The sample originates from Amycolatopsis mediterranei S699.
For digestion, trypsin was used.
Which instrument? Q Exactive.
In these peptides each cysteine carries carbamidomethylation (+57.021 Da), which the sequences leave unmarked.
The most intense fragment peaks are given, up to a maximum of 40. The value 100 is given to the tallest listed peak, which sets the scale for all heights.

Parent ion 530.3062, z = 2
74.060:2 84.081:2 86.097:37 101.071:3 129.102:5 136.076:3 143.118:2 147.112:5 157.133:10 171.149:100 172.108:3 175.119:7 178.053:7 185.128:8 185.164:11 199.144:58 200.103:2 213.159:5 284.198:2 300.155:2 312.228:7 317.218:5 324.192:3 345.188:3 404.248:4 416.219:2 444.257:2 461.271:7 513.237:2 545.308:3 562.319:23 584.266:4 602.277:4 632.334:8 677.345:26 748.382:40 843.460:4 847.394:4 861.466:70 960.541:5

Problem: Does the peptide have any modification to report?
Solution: None.

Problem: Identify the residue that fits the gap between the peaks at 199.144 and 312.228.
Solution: Gap 113.084: leucine or isoleucine (L/I), residue mass 113.084.

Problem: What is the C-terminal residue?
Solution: That is lysine (K).

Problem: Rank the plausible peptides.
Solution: VVLADTGSGIK, probability 99%

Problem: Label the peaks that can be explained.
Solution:
147.112 → y1
317.218 → y3
404.248 → y4
461.271 → y5
562.319 → y6
677.345 → y7
748.382 → y8
861.466 → y9
960.541 → y10
199.144 → b2
312.228 → b3
129.102 → y1-H2O
843.460 → y9-H2O
171.149 → a2
157.133 → internal-LA-CO
185.128 → internal-LA
185.164 → internal-VL-CO
213.159 → internal-VL
284.198 → internal-VLA
300.155 → internal-LAD
74.060 → immonium T
84.081 → immonium K-NH3
86.097 → immonium L/I